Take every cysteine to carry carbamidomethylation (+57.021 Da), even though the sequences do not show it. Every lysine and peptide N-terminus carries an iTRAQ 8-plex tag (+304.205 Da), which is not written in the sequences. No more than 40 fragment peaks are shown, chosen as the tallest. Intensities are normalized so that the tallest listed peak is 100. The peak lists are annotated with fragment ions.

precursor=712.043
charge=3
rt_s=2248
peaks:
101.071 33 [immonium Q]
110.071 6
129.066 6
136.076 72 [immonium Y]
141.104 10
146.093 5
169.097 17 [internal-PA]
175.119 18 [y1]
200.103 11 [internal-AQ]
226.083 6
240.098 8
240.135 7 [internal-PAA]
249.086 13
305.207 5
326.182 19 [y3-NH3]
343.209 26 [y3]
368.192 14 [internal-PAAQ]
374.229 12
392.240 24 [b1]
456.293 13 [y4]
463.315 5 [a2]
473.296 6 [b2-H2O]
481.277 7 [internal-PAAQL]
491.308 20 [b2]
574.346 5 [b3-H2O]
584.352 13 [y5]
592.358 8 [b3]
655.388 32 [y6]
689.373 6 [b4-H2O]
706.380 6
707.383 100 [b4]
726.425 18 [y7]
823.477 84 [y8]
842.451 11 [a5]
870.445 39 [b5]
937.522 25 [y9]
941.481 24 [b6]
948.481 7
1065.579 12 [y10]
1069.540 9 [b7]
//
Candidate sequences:
- SVTDYAQQNPAAQLPAR [99%]
Monoisotopic mass: 2133.1121 Da | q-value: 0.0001 | Stretches of unproven order: P15-A16

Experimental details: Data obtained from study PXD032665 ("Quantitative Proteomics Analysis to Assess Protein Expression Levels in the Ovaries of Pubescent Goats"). Sample species: Capra hircus. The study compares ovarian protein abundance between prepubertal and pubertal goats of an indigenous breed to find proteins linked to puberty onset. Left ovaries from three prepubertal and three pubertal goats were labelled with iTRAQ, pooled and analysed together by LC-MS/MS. Recorded for this sample: strain: Anhui white goat; material: ovary; itraq mix: prepubertal and pubertal ovaries. The proteins were cleaved with trypsin. The experiment used Q Exactive HF as its mass spectrometer.